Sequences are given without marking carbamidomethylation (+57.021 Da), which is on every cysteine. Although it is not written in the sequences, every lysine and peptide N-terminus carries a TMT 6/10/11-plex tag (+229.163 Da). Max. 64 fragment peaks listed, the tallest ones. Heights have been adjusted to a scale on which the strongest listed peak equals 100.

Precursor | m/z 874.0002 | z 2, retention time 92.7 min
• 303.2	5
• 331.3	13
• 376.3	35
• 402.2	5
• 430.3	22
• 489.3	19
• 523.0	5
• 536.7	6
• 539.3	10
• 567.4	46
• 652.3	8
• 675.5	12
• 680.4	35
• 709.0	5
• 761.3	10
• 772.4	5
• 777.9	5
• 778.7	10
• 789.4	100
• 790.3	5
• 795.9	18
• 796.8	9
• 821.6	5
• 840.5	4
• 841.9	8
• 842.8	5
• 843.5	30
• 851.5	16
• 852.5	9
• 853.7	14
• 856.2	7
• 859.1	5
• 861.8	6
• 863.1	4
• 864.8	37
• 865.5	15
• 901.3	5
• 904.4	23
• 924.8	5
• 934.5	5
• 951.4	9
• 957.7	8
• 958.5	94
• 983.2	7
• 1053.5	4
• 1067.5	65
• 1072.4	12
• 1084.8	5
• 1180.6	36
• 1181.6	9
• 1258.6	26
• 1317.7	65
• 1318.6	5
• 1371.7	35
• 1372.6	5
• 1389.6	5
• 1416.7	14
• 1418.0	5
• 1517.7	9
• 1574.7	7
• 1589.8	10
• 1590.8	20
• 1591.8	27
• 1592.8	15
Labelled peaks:
376.3	y1 +K
489.3	y2 +I
675.5	y3 +W
789.4	y4 +N
904.4	y5 +D
1067.5	y6 +Y
1180.6	y7 +L
1317.7	y8 +H
1416.7	y9 +V
709.0	y9(2+)
331.3	b1 +T
430.3	b2 +V
567.4	b3 +H
680.4	b4 +L
843.5	b5 +Y
958.5	b6 +D
536.7	b7(2+) +N
1258.6	b8 +W
1371.7	b9 +I
772.4	y4-17
303.2	a1
402.2	a2
539.3	a3
864.8	parent-18(2+)
790.3	y4 M+1
1181.6	y7 M+1
1318.6	y8 M+1
1372.6	b9 M+1
Call: TVHLYDNWIK
Assignment confidence: very high, 99%
Other candidates: none found
Molecular formula: C77[13C]8H129N17[15N]2O20
Monoisotopic mass: 1745.9870 Da
Matched intensity: 70%
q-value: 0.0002
Protein: Very long chain fatty acid elongase 7 (ELOVL7, A1L3X0)
Residues: 10-19
Species: Homo sapiens
Observed mass: 1745.986 Da
Stretches of unproven order: none

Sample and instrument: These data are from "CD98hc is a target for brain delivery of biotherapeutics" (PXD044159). This sample is of Homo sapiens origin. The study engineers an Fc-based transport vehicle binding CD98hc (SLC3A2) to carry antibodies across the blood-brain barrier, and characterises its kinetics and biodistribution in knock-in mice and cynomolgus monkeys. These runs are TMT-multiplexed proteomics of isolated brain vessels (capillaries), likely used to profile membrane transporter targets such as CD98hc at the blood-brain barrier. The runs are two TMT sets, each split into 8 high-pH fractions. Proteins were proteolysed with trypsin. Precursors were fragmented using CID; instrument: Orbitrap Fusion. The fragment scans are low resolution (about ±0.5 m/z).